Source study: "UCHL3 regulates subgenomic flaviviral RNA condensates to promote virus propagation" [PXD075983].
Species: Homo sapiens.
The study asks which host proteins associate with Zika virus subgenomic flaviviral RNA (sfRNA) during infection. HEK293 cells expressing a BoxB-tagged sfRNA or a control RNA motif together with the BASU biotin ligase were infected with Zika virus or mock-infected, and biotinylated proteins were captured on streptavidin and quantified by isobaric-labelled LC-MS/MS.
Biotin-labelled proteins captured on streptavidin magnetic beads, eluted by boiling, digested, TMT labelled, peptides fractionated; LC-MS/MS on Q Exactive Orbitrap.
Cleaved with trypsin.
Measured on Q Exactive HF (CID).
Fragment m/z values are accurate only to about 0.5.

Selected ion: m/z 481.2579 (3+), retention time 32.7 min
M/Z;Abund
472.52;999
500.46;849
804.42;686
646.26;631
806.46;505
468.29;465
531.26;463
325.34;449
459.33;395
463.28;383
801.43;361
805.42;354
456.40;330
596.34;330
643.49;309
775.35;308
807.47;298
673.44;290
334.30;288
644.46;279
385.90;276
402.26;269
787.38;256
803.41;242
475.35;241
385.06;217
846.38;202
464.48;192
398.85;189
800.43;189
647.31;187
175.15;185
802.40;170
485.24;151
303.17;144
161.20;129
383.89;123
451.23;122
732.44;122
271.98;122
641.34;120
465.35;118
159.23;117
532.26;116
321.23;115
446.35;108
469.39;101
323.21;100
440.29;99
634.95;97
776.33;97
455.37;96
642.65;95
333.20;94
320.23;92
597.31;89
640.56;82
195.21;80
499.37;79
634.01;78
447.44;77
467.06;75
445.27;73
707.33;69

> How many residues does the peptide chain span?
9 residues.

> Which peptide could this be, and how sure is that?
YK(+304.21)AEDEVQR - very strong, 99%

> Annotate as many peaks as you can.
175.15: y1, 303.17: y2, 334.30: b3^2, 398.85: b4^2, 402.26: y3, 456.40: b5^2, 475.35: precursor-H2O^3, 531.26: y4, 532.26: y4 13C, 596.34: b2, 597.31: b2 13C, 646.26: y5, 647.31: y5 13C, 775.35: y6, 776.33: y6 13C, 846.38: y7

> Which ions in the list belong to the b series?
b2, b3, b4 and b5.

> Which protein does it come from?
Heat shock 70 kDa protein 1-like (HSPA1L, P34931), residues 527 to 535 (shared; other genes: 1).